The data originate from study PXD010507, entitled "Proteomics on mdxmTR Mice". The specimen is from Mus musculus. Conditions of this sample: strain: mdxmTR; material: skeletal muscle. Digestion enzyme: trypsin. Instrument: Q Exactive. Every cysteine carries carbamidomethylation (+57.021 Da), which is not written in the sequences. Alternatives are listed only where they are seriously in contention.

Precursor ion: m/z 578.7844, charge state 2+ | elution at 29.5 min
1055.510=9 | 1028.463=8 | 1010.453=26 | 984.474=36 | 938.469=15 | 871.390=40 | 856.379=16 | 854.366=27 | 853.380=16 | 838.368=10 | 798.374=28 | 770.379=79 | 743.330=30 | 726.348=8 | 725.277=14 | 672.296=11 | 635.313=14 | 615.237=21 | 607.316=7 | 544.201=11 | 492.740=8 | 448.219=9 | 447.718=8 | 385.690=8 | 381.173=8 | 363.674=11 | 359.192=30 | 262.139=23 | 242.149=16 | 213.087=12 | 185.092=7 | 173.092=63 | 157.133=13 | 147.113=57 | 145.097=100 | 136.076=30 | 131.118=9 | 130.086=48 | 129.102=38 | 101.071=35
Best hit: unknown